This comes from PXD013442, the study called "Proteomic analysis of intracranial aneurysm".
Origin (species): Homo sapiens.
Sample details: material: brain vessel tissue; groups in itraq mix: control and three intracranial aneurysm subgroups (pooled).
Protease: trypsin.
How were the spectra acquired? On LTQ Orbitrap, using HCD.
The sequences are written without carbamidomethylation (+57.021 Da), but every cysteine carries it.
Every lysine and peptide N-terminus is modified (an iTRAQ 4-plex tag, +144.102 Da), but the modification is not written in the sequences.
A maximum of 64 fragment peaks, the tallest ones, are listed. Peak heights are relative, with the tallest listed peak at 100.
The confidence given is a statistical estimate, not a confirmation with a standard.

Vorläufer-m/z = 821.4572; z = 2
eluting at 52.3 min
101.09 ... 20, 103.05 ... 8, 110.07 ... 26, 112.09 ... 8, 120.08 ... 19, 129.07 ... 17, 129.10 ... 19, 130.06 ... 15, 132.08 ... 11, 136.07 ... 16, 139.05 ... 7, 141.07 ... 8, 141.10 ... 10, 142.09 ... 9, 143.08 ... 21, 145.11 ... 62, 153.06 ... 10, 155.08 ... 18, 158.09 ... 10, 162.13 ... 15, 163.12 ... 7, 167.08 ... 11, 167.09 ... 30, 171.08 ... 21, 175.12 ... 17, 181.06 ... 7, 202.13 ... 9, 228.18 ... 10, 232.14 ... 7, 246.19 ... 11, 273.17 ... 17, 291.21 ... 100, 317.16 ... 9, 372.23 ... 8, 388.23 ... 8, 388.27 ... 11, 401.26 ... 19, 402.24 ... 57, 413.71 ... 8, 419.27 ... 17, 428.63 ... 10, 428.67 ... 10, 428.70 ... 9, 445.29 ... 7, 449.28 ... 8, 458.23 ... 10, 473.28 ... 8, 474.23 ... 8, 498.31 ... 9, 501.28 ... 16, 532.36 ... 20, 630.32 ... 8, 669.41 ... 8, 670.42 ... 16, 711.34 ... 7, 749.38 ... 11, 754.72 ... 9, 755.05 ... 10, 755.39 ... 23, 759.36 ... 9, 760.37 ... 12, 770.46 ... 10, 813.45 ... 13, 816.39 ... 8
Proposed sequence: QVEEELTHLQK
Estimated confidence: high
Modified residues: only the fixed ones
Elemental formula: C66[13C]6H120N18[15N]2O23
Cleavages seen: 10 of 10
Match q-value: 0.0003
From protein: Isoform 2 of Tropomyosin alpha-4 chain (TPM4, P67936-2)
Residues: 38-48
Observed mass: 1640.900 Da
Order taken from the database: none
What each peak is: 291.21 [y1+], 419.27 [y2+], 532.36 [y3+], 669.41 [y4+], 770.46 [y5+], 273.17 [b1+], 372.23 [b2+], 501.28 [b3+], 630.32 [b4+], 759.36 [b5+], 401.26 [y2-H2O+], 402.24 [y2-NH3+], 473.28 [a3+], 110.07 [imm H], 145.11 [tag ion]